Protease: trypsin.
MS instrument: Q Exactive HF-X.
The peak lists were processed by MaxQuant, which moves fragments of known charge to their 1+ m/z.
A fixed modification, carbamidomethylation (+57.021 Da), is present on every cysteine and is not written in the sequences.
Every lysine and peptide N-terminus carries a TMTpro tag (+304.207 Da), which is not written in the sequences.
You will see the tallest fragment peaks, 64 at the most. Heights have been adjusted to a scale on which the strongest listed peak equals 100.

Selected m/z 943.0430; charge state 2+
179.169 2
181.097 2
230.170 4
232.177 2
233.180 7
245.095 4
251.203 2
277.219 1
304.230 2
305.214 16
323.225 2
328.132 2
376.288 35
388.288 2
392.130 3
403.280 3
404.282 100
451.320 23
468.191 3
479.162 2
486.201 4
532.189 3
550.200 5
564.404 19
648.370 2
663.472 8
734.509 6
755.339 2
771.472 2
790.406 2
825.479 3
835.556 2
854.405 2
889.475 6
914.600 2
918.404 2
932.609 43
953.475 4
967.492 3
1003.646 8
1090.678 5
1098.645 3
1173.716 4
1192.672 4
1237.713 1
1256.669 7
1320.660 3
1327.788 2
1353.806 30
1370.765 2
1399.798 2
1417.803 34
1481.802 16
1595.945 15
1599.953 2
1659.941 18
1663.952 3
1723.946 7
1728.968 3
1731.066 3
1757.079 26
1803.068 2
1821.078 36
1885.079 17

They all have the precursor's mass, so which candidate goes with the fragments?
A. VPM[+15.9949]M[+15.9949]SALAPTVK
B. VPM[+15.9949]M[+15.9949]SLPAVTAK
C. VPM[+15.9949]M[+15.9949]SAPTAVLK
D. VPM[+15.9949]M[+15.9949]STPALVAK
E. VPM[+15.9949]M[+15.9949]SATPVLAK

Candidate C. Number of matched b and y ions: 9 for A, 7 for B, 13 for C, 8 for D and 10 for E.

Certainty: confident, 99%
Fragment matches: 451.320 [y(1)]; 564.404 [y(2)]; 663.472 [y(3)]; 734.509 [y(4)]; 835.556 [y(5)]; 932.609 [y(6)]; 1003.646 [y(7)]; 1090.678 [y(8)]; 1237.713 [y(9)]; 1481.802 [y(11)]; 404.282 [b(1)]; 648.370 [b(3)]; 953.475 [b(6)]; 914.600 [y(6)-H2O]; 1173.716 [y(9)-CH4SO]; 1417.803 [y(11)-CH4SO]; 889.475 [b(6)-CH4SO]; 1370.765 [b(11)-CH4SO]; 376.288 [a(1)]; 1885.079 [p]; 245.095 [int(PM[+15.9949])]; 392.130 [int(PM[+15.9949]M[+15.9949])]; 479.162 [int(PM[+15.9949]M[+15.9949]S)]; 550.200 [int(PM[+15.9949]M[+15.9949]SA)]; 305.214 [intact tag]